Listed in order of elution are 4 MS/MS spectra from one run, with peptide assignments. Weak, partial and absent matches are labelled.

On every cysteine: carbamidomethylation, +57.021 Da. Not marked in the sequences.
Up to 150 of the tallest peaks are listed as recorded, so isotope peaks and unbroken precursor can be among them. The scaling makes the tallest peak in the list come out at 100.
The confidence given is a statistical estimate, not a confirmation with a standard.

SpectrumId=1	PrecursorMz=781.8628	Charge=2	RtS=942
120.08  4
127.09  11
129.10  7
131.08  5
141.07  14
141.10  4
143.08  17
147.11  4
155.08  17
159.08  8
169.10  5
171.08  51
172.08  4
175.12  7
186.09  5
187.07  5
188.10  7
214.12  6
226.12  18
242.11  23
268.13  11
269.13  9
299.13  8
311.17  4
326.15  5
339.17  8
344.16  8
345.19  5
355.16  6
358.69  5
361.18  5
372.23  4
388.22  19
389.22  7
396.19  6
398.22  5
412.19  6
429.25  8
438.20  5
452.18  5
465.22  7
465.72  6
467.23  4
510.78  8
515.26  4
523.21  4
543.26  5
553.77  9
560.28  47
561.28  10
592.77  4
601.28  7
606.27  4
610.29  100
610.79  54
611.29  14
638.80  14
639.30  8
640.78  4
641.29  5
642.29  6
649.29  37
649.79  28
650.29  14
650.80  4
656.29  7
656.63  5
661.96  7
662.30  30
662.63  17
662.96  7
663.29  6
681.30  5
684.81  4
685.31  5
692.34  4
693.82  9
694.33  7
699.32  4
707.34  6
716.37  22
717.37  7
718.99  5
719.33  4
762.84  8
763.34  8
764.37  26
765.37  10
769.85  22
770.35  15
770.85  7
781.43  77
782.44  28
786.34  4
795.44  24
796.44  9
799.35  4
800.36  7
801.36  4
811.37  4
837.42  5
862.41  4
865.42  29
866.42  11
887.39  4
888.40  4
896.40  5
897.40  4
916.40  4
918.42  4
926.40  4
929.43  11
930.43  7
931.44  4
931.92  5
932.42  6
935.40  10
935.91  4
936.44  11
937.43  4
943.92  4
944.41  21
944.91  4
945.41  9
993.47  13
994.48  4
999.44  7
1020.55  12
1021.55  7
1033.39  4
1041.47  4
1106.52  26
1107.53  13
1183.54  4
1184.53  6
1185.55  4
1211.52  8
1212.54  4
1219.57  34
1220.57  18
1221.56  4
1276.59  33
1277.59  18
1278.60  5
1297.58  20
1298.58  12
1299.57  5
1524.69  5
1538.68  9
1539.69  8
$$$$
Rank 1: GTQGP[+15.9949]P[+15.9949]GATGFP[+15.9949]GSAGR 75%
Peak annotations: imm(F) = 120.08 | a2 = 131.08 | b2-18 = 141.07 | b2 = 159.08 | y1 = 175.12 | internal-P[+15.9949]GA = 242.11 | b3-18 = 269.13 | internal-QGP[+15.9949] = 299.13 | b4-18 = 326.15 | b4 = 344.16 | internal-P[+15.9949]P[+15.9949]GA = 355.16 | y6-17 = 543.26 | y12^2 = 553.77 | y6 = 560.28 | y6 isotope = 561.28 | y13-18^2 = 601.28 | y13^2 = 610.29 | y13^2 isotope = 610.79 | y13^2 2nd isotope = 611.29 | y14^2 = 638.80 | y14^2 isotope = 639.30 | y15-18^2 = 693.82 | y15-18^2 isotope = 694.33 | y7 = 707.34 | y8 = 764.37 | y8 isotope = 765.37 | b9 = 799.35 | y9 = 865.42 | y9 isotope = 866.42 | y11 = 993.47 | y11 isotope = 994.48 | y12 = 1106.52 | y12 isotope = 1107.53 | y13 = 1219.57 | y13 isotope = 1220.57 | y14 = 1276.59 | y14 isotope = 1277.59 | y14 2nd isotope = 1278.60

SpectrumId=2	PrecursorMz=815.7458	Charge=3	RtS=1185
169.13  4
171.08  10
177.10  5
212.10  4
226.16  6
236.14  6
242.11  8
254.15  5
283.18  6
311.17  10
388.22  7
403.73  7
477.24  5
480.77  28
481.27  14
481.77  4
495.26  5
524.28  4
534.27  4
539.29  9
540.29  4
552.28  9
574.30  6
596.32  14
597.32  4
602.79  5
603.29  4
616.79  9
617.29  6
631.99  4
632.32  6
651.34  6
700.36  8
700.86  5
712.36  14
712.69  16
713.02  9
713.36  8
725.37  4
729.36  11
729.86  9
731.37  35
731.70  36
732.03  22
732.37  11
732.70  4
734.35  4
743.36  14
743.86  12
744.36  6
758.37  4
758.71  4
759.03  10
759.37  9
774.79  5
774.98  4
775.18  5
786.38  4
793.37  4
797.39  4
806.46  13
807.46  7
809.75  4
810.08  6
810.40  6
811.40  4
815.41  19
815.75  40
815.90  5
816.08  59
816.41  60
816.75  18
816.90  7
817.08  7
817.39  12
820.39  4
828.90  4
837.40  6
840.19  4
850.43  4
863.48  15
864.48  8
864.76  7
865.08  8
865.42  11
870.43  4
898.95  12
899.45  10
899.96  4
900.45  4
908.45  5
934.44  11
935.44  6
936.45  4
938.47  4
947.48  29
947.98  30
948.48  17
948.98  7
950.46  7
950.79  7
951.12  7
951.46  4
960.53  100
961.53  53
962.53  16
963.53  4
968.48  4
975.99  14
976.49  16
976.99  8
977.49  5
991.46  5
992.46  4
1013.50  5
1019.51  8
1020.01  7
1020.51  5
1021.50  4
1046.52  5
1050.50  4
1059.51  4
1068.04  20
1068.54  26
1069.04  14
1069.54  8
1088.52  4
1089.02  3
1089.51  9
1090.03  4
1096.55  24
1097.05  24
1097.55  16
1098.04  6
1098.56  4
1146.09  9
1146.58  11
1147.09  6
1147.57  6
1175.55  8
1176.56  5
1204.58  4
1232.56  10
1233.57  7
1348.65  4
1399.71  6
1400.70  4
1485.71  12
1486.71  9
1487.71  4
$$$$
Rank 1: GPVGPSGPPGKDGTSGHPGPIGPP[+15.9949]GPR 65%
Peak annotations: internal-P[+15.9949]G = 171.08 | a3 = 226.16 | b3-18 = 236.14 | internal-GPS = 242.11 | b3 = 254.15 | a4 = 283.18 | b4 = 311.17 | y8^2 = 403.73 | b6-18 = 477.24 | y10^2 = 480.77 | y10^2 isotope = 481.27 | y10^2 2nd isotope = 481.77 | b6 = 495.26 | a7 = 524.28 | b7-18 = 534.27 | y5 = 539.29 | y5 isotope = 540.29 | b7 = 552.28 | y6 = 596.32 | y6 isotope = 597.32 | y15^2 = 700.36 | y15^2 isotope = 700.86 | y24^3 = 731.37 | y24^3 isotope = 731.70 | y24^3 2nd isotope = 732.03 | y24^3 3rd isotope = 732.37 | b17-18^2 = 734.35 | b17^2 = 743.36 | b17^2 isotope = 743.86 | b17^2 2nd isotope = 744.36 | y8 = 806.46 | y8 isotope = 807.46 | precursor-18^3 = 809.75 | precursor-18^3 isotope = 810.08 | precursor-18^3 2nd isotope = 810.40 | b19-18^2 = 811.40 | precursor^3 = 815.75 | precursor^3 isotope = 816.08 | precursor^3 2nd isotope = 816.41 | precursor^3 3rd isotope = 816.75 | b19^2 = 820.39 | y18^2 = 850.43 | y9 = 863.48 | y9 isotope = 864.48 | y19^2 = 898.95 | y19^2 isotope = 899.45 | y19^2 2nd isotope = 899.96 | y19^2 3rd isotope = 900.45 | y20-18^2 = 938.47 | y20^2 = 947.48 | y20^2 isotope = 947.98 | y20^2 2nd isotope = 948.48 | y20^2 3rd isotope = 948.98 | y10 = 960.53 | y10 isotope = 961.53 | y10 2nd isotope = 962.53 | y10 3rd isotope = 963.53 | y21^2 = 975.99 | y21^2 isotope = 976.49 | y21^2 2nd isotope = 976.99 | y21^2 3rd isotope = 977.49 | y22^2 = 1019.51 | y22^2 isotope = 1020.01 | y22^2 2nd isotope = 1020.51 | b12 = 1046.52 | b24-17^2 = 1050.50 | y23-17^2 = 1059.51 | y23^2 = 1068.04 | y23^2 isotope = 1068.54 | y23^2 2nd isotope = 1069.04 | y23^2 3rd isotope = 1069.54 | y24^2 = 1096.55 | y24^2 isotope = 1097.05 | y24^2 2nd isotope = 1097.55 | y24^2 3rd isotope = 1098.04 | y25^2 = 1146.09 | b14 = 1204.58 | b16 = 1348.65 | y15 = 1399.71 | b17 = 1485.71 | b17 isotope = 1486.71 | b17 2nd isotope = 1487.71

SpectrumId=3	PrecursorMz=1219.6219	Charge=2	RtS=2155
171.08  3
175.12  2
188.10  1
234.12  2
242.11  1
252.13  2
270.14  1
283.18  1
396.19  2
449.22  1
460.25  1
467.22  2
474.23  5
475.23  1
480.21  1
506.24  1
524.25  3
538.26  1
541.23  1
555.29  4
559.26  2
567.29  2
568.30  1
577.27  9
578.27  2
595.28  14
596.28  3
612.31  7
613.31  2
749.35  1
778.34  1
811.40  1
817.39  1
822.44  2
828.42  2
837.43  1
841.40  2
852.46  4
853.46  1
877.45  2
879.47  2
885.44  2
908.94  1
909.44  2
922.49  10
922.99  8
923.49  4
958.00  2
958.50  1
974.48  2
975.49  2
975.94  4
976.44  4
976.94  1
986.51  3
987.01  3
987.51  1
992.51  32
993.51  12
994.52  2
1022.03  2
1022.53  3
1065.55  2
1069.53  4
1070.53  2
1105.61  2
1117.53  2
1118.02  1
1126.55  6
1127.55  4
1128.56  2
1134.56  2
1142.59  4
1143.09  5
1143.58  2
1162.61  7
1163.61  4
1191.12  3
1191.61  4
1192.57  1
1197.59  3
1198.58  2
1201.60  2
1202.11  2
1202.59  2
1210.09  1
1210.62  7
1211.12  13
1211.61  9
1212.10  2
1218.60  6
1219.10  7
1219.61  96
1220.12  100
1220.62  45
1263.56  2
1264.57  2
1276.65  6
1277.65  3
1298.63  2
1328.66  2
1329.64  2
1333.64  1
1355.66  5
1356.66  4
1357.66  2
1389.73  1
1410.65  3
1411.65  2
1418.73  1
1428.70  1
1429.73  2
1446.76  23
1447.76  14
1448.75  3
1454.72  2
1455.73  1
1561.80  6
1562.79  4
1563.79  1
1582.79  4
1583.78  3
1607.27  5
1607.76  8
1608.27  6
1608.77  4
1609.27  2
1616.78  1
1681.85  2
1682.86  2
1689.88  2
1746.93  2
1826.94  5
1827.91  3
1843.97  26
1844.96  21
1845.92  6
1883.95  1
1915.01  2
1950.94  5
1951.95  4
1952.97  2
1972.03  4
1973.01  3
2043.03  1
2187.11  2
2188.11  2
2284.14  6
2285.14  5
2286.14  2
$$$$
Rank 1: GPPGSAGAPGKDGLNGLP[+15.9949]GPIGPP[+15.9949]GP[+15.9949]R 35%; GPPGSAGAPGKDGLNGLP[+15.9949]GPIGP[+15.9949]P[+15.9949]GPR 35%
The site of the modification is ambiguous.
Peak annotations (first sequence): internal-P[+15.9949]G = 171.08 | y1 = 175.12 | b3-18 = 234.12 | internal-PGS = 242.11 | b3 = 252.13 | internal-PGK = 283.18 | b5 = 396.19 | b6-18 = 449.22 | b6 = 467.22 | b7-18 = 506.24 | b7 = 524.25 | y5-17 = 538.26 | y5 = 555.29 | a8 = 567.29 | b8-18 = 577.27 | b8-18 isotope = 578.27 | b8 = 595.28 | y6 = 612.31 | y6 isotope = 613.31 | b10 = 749.35 | y8 = 822.44 | b11 = 877.45 | y9 = 879.47 | y19^2 = 922.49 | y19^2 isotope = 922.99 | y19^2 2nd isotope = 923.49 | y20^2 = 958.00 | y20^2 isotope = 958.50 | b12-18 = 974.48 | y21^2 = 986.51 | y21^2 isotope = 987.01 | y21^2 2nd isotope = 987.51 | y10 = 992.51 | y10 isotope = 993.51 | y10 2nd isotope = 994.52 | y22^2 = 1022.03 | y22^2 isotope = 1022.53 | y23^2 = 1065.55 | y11 = 1105.61 | y25^2 = 1142.59 | y25^2 isotope = 1143.09 | y12 = 1162.61 | y12 isotope = 1163.61 | y26^2 = 1191.12 | precursor-18^2 = 1210.62 | precursor-17^2 = 1211.12 | precursor-17^2 isotope = 1211.61 | precursor^2 = 1219.61 | precursor^2 isotope = 1220.12 | precursor^2 2nd isotope = 1220.62 | b15 = 1276.65 | b15 isotope = 1277.65 | b16 = 1333.64 | y14 = 1389.73 | a17 = 1418.73 | b17-18 = 1428.70 | b17-17 = 1429.73 | b17 = 1446.76 | b17 isotope = 1447.76 | y16 = 1561.80 | y16 isotope = 1562.79 | y16 2nd isotope = 1563.79 | b19 = 1616.78 | y17 = 1689.88 | y18 = 1746.93 | b21 = 1826.94 | y19 = 1843.97 | b22 = 1883.95 | y20 = 1915.01 | y21 = 1972.03 | y22 = 2043.03 | y24 = 2187.11 | y24 isotope = 2188.11 | y25 = 2284.14 | y25 isotope = 2285.14 | y25 2nd isotope = 2286.14

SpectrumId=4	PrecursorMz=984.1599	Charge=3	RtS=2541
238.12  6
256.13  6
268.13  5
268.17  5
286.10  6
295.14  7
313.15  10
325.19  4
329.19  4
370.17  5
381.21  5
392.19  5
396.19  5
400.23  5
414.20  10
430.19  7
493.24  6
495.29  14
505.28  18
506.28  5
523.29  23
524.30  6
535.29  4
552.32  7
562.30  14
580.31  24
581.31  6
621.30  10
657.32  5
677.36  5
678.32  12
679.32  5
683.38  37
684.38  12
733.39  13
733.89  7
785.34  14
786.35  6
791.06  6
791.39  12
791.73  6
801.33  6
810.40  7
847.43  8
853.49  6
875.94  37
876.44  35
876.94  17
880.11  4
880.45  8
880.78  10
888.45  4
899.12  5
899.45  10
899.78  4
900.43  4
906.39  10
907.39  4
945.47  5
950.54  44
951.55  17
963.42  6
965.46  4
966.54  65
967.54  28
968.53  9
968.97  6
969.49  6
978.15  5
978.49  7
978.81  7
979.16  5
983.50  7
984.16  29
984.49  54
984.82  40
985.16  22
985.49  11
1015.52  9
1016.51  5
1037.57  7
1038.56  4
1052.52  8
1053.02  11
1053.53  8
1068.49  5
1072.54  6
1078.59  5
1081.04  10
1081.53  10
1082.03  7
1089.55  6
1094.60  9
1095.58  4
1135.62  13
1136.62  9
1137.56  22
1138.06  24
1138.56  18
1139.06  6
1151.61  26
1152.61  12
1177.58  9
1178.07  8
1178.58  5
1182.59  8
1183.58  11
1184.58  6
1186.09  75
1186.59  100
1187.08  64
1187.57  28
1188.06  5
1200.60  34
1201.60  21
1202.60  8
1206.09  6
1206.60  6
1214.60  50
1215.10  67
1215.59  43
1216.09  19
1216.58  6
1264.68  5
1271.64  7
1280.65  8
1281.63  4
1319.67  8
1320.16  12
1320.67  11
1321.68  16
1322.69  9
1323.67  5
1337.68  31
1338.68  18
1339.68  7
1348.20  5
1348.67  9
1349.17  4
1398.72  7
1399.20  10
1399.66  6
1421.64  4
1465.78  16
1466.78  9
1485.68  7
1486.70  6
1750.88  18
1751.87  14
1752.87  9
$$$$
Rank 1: GPTGPIGPP[+15.9949]GPAGQP[+15.9949]GDKGEGGAP[+15.9949]GLP[+15.9949]GIAGPR 70%
Peak annotations: b3-18 = 238.12 | b3 = 256.13 | internal-GPP[+15.9949] = 268.13 | internal-GPI = 268.17 | internal-P[+15.9949]GD = 286.10 | b4-18 = 295.14 | b4 = 313.15 | internal-GPIG = 325.19 | y3 = 329.19 | internal-IGPP[+15.9949] = 381.21 | b5-18 = 392.19 | internal-P[+15.9949]GPAG = 396.19 | y4 = 400.23 | internal-P[+15.9949]GDK = 414.20 | internal-DKGE = 430.19 | internal-PP[+15.9949]GPAG = 493.24 | a6 = 495.29 | b6-18 = 505.28 | b6-18 isotope = 506.28 | b6 = 523.29 | internal-PIGPP[+15.9949]G = 535.29 | a7 = 552.32 | b7-18 = 562.30 | b7 = 580.31 | b7 isotope = 581.31 | b8 = 677.36 | y7 = 683.38 | y7 isotope = 684.38 | y16^2 = 733.39 | y16^2 isotope = 733.89 | y18-18^2 = 810.40 | b10 = 847.43 | y9 = 853.49 | y19^2 = 875.94 | y19^2 isotope = 876.44 | y19^2 2nd isotope = 876.94 | y30^3 = 899.12 | y30^3 isotope = 899.45 | y30^3 2nd isotope = 899.78 | b20^2 = 900.43 | y10 = 966.54 | y10 isotope = 967.54 | precursor-18^3 = 978.15 | precursor-18^3 isotope = 978.49 | precursor^3 = 984.16 | precursor^3 isotope = 984.49 | precursor^3 2nd isotope = 984.82 | precursor^3 3rd isotope = 985.16 | b12 = 1015.52 | y11 = 1037.57 | y23^2 = 1052.52 | y23^2 isotope = 1053.02 | y23^2 2nd isotope = 1053.53 | b13 = 1072.54 | y24^2 = 1081.04 | y24^2 isotope = 1081.53 | y24^2 2nd isotope = 1082.03 | y12 = 1094.60 | y25^2 = 1137.56 | y25^2 isotope = 1138.06 | y25^2 2nd isotope = 1138.56 | y25^2 3rd isotope = 1139.06 | y13 = 1151.61 | y13 isotope = 1152.61 | y26-17^2 = 1177.58 | b14-18 = 1182.59 | b14-17 = 1183.58 | b14-17 isotope = 1184.58 | y26^2 = 1186.09 | y26^2 isotope = 1186.59 | y26^2 2nd isotope = 1187.08 | y26^2 3rd isotope = 1187.57 | b14 = 1200.60 | b14 isotope = 1201.60 | b14 2nd isotope = 1202.60 | y27-17^2 = 1206.09 | y27-17^2 isotope = 1206.60 | y27^2 = 1214.60 | y27^2 isotope = 1215.10 | y27^2 2nd isotope = 1215.59 | y27^2 3rd isotope = 1216.09 | y14 = 1280.65 | y29^2 = 1319.67 | y29^2 isotope = 1320.16 | y29^2 2nd isotope = 1320.67 | y15 = 1337.68 | y15 isotope = 1338.68 | y15 2nd isotope = 1339.68 | y16 = 1465.78 | y16 isotope = 1466.78 | b17 = 1485.68 | b17 isotope = 1486.70 | y19 = 1750.88 | y19 isotope = 1751.87 | y19 2nd isotope = 1752.87

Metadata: Source organism: Homo sapiens. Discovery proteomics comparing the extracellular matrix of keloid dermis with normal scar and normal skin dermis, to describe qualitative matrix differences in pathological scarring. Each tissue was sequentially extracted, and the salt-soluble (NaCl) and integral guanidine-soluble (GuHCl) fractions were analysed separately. Sample conditions: material: dermis (de-epithelialized skin); extract: 4 M guanidine hydrochloride (integral ECM fraction). Proteolysis: trypsin. Mass spectrometer used: Q Exactive.